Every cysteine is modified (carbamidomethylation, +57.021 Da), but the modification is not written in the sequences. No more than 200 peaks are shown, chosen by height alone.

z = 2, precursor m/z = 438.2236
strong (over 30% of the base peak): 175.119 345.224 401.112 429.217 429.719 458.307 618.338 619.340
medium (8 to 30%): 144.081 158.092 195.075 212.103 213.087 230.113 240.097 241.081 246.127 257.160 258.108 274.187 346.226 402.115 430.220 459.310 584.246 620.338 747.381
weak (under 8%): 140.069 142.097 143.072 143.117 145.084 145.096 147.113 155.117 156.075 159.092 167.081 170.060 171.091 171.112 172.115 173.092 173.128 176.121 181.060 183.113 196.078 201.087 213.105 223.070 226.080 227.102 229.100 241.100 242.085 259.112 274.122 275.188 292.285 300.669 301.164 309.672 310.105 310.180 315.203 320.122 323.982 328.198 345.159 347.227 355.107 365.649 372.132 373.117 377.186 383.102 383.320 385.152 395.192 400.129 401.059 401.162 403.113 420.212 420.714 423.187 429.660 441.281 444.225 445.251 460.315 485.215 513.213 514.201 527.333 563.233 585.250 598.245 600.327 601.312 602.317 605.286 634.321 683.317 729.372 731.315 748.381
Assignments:
  175.119 y1
  274.187 y2
  345.224 y3
  458.307 y4
  618.338 y5
  309.672 y5^2+
  747.381 y6
  258.108 b2
  158.092 y1-NH3
  257.160 y2-NH3
  328.198 y3-NH3
  441.281 y4-NH3
  601.312 y5-NH3
  729.372 y6-H2O
  240.097 b2-H2O
  241.081 b2-NH3
  400.129 b3-H2O
  401.112 b3-NH3
  513.213 b4-H2O
  514.201 b4-NH3
  584.246 b5-H2O
  683.317 b6-H2O
  230.113 a2
  429.217 prec-H2O^2+
  143.117 int. AV-CO
  171.112 int. AV
  246.127 int. CL-CO
  274.122 int. CL
  345.159 int. CLA
  444.225 int. CLAV
  172.115 int. AV iso1
  176.121 y1 iso1
  241.100 b2-H2O iso1
  242.085 b2-NH3 iso1
  259.112 b2 iso1
  275.188 y2 iso1
  346.226 y3 iso1
  347.227 y3 iso2
  402.115 b3-NH3 iso1
  429.719 prec-H2O^2+ iso1
  430.220 prec-H2O^2+ iso2
  459.310 y4 iso1
  460.315 y4 iso2
  585.250 b5-H2O iso1
  602.317 y5-NH3 iso1
  619.340 y5 iso1
  620.338 y5 iso2
  748.381 y6 iso1
Assignment: QECLAVR - firm
Modifications: only the fixed ones; Formula: C35H62N12O12S; Matched intensity: 81%; Backbone bonds with an ion: 6 of 6; From protein: Pyruvate dehydrogenase E1 component (B9G79_16325, A0A1Z3NC53); Protein positions: 861-867; Precursor neutral mass: 874.433 Da; Order not shown by the fragments: none

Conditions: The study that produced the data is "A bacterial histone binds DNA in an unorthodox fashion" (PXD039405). Sample details: organism: Bdellovibrio bacteriovorus; material: cells; extract: whole cell extract; method: Q Exactive, HCD, 120 min gradient. The proteins had been digested by trypsin. Fragmented by HCD.